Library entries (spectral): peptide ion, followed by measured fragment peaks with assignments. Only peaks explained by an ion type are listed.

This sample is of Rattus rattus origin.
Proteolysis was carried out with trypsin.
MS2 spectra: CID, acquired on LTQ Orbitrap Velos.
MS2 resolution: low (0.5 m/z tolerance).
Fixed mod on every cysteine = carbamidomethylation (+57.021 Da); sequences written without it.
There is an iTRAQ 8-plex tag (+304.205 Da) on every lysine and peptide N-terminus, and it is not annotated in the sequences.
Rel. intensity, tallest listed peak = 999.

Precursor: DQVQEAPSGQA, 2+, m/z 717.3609
275.33; 41 y3
441.26; 47 y5-H2O
459.24; 621 y5
530.21; 180 y6
548.29; 37 b2
647.50; 56 b3
659.18; 99 y7
660.12; 40 y7 M+1
775.62; 126 b4
787.47; 45 y8
904.59; 233 b5
975.54; 999 b6
1159.73; 42 b8
Assignment confidence: 99%

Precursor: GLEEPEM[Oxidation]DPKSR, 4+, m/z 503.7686
362.38; 112 b1
363.41; 13 b1 M+1
396.51; 68 y4++
427.52; 762 y8+++
453.90; 21 y5++
464.51; 95 y9-H2O+++
475.39; 264 b2
476.37; 55 b2 M+1
527.52; 29 y6++
592.03; 33 y7++
604.43; 206 b3
605.41; 47 b3 M+1
640.56; 999 y8++
705.14; 130 y9++
733.47; 278 b4
734.44; 89 b4 M+1
769.61; 29 y10++
Assignment confidence: 99%

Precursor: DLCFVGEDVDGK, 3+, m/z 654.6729
420.34; 85 b1
451.37; 103 y1
452.44; 17 y1 M+1
508.37; 602 y2
509.36; 91 y2 M+1
533.32; 89 b2
534.33; 25 b2 M+1
563.44; 25 b7++
605.39; 72 y3-H2O
623.42; 999 y3
624.43; 216 y3 M+1
693.44; 101 b3
694.45; 35 b3 M+1
722.54; 102 y4
723.56; 31 y4 M+1
837.62; 40 y5
840.54; 118 b4
841.55; 49 b4 M+1
939.60; 198 b5
940.59; 112 b5 M+1
996.62; 30 b6
1023.61; 32 y7
1125.66; 26 b7
1240.65; 58 b8
1241.61; 39 b8 M+1
Assignment confidence: 99%

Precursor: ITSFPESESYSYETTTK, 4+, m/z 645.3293
418.35; 94 b1
451.37; 413 y1
452.37; 59 y1 M+1
501.37; 37 b2-H2O
519.38; 66 b2
552.38; 343 y2
553.41; 93 y2 M+1
578.43; 37 a3
588.39; 271 b3-H2O
589.46; 121 b3-H2O M+1
606.41; 215 b3
607.37; 66 b3 M+1
653.48; 98 y3
692.74; 86 y9++
735.54; 142 b4-H2O
753.51; 897 b4
754.49; 340 y4
755.51; 69 y4 M+1
800.63; 59 y11++
904.69; 159 y13-H2O++ or b13-NH3++
913.72; 999 y13++
979.62; 53 b6
Assignment confidence: 99%

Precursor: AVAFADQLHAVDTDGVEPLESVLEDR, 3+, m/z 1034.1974
290.33; 109 y2
348.41; 237 a1
376.31; 999 b1
377.34; 213 b1 M+1
475.37; 107 b2
476.36; 29 b2 M+1
546.36; 43 b3
718.53; 85 y6
764.52; 50 b5
829.49; 50 y7-H2O
847.62; 34 y7
879.65; 65 b6
1007.67; 91 b7
1057.65; 384 y9
1058.74; 183 y9 M+1
1120.63; 233 b8
1186.68; 281 y10
1187.59; 163 y10 M+1
1257.71; 37 b9
1342.77; 266 y12
1343.78; 80 y12 M+1
1457.78; 65 y13
1558.78; 78 y14
1559.88; 27 y14 M+1
1673.91; 36 y15
1772.87; 38 y16
1773.92; 44 y16 M+1
1844.04; 27 y17
Assignment confidence: 99%